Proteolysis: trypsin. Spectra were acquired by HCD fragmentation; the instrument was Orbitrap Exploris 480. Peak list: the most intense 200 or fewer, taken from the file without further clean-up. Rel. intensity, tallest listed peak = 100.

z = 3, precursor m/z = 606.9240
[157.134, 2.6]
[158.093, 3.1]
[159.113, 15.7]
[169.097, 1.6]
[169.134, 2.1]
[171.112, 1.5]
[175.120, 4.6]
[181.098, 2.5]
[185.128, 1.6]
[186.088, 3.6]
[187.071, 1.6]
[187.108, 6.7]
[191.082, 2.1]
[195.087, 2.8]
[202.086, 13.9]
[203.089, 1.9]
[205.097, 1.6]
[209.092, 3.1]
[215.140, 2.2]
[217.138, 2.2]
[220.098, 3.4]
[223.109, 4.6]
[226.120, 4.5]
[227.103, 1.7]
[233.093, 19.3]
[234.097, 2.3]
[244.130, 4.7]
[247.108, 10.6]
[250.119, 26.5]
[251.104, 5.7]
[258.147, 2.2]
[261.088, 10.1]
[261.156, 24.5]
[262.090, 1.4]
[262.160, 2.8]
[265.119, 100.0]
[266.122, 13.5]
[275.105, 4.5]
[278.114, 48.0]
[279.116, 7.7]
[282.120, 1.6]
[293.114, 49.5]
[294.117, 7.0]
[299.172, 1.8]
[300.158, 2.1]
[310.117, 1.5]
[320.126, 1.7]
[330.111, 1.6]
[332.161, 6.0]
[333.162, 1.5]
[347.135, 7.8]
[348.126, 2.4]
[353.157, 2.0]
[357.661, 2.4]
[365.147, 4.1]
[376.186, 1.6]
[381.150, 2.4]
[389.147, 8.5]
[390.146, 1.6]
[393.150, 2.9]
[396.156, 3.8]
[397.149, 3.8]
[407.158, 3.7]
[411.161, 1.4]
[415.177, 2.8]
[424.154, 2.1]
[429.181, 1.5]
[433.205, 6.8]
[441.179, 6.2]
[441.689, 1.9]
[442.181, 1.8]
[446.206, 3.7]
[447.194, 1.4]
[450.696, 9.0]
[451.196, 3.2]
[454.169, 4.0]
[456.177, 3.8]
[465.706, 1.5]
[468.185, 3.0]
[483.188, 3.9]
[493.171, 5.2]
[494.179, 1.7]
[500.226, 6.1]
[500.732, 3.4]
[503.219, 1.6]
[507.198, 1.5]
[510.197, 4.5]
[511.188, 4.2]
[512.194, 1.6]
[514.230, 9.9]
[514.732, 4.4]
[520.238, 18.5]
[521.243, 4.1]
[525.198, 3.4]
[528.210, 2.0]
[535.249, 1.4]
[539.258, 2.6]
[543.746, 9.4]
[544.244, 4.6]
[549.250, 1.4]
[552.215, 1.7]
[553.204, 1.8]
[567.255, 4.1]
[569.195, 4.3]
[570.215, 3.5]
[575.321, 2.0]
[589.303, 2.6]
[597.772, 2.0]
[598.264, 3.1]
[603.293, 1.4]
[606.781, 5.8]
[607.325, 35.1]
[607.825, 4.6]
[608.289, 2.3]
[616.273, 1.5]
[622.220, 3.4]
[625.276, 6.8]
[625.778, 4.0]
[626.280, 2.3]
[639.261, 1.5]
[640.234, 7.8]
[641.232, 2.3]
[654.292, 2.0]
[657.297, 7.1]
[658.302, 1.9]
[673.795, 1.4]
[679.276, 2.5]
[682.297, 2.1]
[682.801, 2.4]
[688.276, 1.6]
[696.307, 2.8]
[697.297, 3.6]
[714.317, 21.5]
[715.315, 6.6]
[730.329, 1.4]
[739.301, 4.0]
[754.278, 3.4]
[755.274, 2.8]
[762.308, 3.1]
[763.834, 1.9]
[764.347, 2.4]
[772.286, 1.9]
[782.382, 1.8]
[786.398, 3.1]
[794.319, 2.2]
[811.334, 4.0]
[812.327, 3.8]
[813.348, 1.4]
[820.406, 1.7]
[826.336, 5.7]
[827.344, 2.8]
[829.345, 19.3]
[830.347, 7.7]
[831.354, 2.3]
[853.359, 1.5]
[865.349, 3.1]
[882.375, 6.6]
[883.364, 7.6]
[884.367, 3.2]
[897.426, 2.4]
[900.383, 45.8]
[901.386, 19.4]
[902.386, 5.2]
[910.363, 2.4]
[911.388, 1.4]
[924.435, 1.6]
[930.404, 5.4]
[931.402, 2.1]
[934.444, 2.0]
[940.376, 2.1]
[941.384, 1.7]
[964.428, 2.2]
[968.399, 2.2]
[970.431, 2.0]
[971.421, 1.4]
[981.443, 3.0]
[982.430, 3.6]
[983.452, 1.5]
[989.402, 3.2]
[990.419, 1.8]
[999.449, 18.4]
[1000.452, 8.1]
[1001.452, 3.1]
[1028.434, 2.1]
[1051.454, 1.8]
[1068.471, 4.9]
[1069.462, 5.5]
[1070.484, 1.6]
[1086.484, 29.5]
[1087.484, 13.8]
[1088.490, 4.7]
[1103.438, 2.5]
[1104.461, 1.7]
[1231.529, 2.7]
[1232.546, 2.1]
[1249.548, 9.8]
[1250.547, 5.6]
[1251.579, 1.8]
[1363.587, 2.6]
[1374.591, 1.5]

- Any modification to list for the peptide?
  No, there is none to report.

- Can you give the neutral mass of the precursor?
  With 1.00728 as the proton mass, (m/z − 1.00728) × 3 = 1817.750 Da.

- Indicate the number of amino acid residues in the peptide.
  It has 16 residues.

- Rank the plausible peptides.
  1. YEYNYSVADGHSGDNK, probability 99%

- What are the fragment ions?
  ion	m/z
internal SV-CO	159.113
internal SV-H2O	169.097
internal VA	171.112
internal AD	187.071
internal SV	187.108
internal GH	195.087
internal YS-CO	223.109
internal YS-H2O	233.093
internal YS-H2O 13C	234.097
y2-NH3	244.130
internal YN-CO	250.119
internal YS	251.104
internal SVA	258.147
y2	261.156
y2 13C	262.160
a2	265.119
a2 13C	266.122
b2-H2O	275.105
internal YN	278.114
internal YN 13C	279.116
internal GHS	282.120
b2	293.114
b2 13C	294.117
internal DGH	310.117
internal NYS-H2O	347.135
y7++	357.661
internal NYS	365.147
y3	376.186
internal ADGH	381.150
internal EYN-H2O	389.147
internal DGHS	397.149
internal EYN	407.158
y8++	415.177
y4	433.205
internal YNY	441.179
y9-H2O++	441.689
internal YNY 13C	442.181
y9++	450.696
y9++ 13C	451.196
b3	456.177
y10++	500.226
y10++ 13C	500.732
y5	520.238
y5 13C	521.243
internal YNYS	528.210
y11++	543.746
y11++ 13C	544.244
b4-H2O	552.215
b4	570.215
y12-H2O++	616.273
y12++	625.276
y12++ 13C	625.778
y12++ 13C2	626.280
y6	657.297
y6 13C	658.302
y13++	682.297
y13++ 13C	682.801
y7-H2O	696.307
y7-NH3	697.297
y7	714.317
y7 13C	715.315
y14++	763.834
y8-H2O	811.334
y8	829.345
y8 13C	830.347
y8 13C2	831.354
y9-H2O	882.375
y9-NH3	883.364
y9-NH3 13C	884.367
y9	900.383
y9 13C	901.386
y9 13C2	902.386
y10-H2O	981.443
y10-NH3	982.430
b8	990.419
y10	999.449
y10 13C	1000.452
y10 13C2	1001.452
y11-H2O	1068.471
y11-NH3	1069.462
y11	1086.484
y11 13C	1087.484
y11 13C2	1088.490
y12-H2O	1231.529
y12	1249.548
y12 13C	1250.547
y13	1363.587

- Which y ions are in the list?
  y2, y3, y4, y5, y6, y7, y8, y9, y10, y11, y12, y13 and y14.

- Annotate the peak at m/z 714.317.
  The ion at m/z 714.317 is y7, corresponding to the last 7 residues (GHSGDNK), charge 1+.

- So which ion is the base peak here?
  That peak, m/z 265.119, is a2: the first 2 residues (YE), charge 1+, minus CO.